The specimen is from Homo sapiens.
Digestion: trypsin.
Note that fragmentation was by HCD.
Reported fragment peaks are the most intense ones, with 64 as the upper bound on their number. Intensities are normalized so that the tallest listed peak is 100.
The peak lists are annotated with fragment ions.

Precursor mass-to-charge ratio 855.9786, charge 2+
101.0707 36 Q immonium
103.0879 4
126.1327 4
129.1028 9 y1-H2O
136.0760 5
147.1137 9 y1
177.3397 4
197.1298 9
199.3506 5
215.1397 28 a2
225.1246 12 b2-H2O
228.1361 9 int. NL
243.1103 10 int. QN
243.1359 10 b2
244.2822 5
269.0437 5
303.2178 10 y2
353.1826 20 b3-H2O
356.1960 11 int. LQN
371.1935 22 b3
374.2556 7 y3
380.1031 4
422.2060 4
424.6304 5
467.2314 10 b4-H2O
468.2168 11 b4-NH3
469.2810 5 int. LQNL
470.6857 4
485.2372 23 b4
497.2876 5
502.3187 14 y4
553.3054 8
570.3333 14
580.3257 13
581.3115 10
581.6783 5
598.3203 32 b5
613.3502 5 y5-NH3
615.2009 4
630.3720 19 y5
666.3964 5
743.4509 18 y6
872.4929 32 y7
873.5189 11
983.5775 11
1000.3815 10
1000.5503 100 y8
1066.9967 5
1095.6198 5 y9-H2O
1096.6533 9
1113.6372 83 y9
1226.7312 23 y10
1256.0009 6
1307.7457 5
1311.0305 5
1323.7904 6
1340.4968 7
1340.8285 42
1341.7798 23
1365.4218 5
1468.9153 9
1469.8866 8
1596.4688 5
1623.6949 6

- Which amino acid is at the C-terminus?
  K, lysine.

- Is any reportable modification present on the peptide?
  Modifications to report: none.

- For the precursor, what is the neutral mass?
  Multiplying (m/z − 1.00728) by 2 gives a neutral mass of 1709.943 Da.

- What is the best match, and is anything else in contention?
  1. ELQNLIQELQQARK, very high

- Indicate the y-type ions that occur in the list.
  y1, y2, y3, y4, y5, y6, y7, y8, y9 and y10.

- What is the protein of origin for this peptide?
  Calbindin (CALB1, P05937), residues 35 to 48.

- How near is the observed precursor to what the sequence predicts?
  Computed m/z 855.9785, giving +0.1 ppm error.